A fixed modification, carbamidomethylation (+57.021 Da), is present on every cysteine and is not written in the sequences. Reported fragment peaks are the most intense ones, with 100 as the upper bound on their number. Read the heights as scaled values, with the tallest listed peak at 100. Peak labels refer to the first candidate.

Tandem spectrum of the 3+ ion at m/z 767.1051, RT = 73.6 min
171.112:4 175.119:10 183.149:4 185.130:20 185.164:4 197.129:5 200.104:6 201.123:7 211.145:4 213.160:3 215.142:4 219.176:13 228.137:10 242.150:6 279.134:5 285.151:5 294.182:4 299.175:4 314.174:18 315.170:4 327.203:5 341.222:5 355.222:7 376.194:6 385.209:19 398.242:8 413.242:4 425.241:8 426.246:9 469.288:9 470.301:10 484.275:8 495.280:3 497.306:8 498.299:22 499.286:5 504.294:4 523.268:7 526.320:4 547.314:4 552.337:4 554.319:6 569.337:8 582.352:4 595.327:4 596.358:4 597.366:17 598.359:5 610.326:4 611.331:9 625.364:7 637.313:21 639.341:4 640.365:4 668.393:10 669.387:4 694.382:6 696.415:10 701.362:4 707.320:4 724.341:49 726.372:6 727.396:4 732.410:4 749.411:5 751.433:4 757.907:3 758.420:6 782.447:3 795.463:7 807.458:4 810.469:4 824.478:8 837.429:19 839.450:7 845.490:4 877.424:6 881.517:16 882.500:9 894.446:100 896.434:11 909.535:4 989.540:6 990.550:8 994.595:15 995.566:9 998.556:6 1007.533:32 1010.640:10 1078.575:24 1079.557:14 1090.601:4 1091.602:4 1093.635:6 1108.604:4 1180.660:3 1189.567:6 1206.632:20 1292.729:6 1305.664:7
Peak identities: 175.119 y1 +R | 376.194 y3 +NS | 523.268 y4 +F | 637.313 y5 +N | 724.341 y6 +S | 837.429 y7 +L | 894.446 y8 +G | 1007.533 y9 +L | 1078.575 y10 +A | 1206.632 y11 +Q | 185.130 b2 +AL | 314.174 b3 +E | 385.209 b4 +A | 498.299 b5 +L | 597.366 b6 +V | 668.393 b7 +A | 824.478 b8 +K[Formyl] | 881.517 b9 +G | 994.595 b10 +L | 707.320 y6-NH3 | 877.424 y8-NH3 | 989.540 y9-H2O | 807.458 b8-NH3 | 470.301 a5 | 171.112 VA internal | 200.104 QA internal | 201.123 LS internal | 213.160 LV internal | 228.137 AK[Formyl] internal | 242.150 ALG internal | 299.175 VQA internal | 315.170 LSN internal | 327.203 VAK[Formyl] internal | 341.222 LVQ internal | 398.242 AK[Formyl]GL internal | 413.242 EALV internal
Sequence: ALEALVAK[Formyl]GLVQALGLSNFNSR (fairly confident, 90%)
Modifications: formylation on K8 | Calculated mass: 2298.2696 Da | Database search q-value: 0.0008 | Protein match: Aldo-keto reductase family 1 member A1 (AKR1A1, P14550) | Stretches of unproven order: A1-L2, N20-S21

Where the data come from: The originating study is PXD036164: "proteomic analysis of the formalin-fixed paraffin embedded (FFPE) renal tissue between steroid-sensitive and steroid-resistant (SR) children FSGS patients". This one is from Homo sapiens. Recorded for this sample: material: kidney biopsy, formalin-fixed paraffin-embedded; clinical group: focal segmental glomerulosclerosis (children). Cleavage enzyme: trypsin. Spectra were recorded on Q Exactive HF using HCD fragmentation.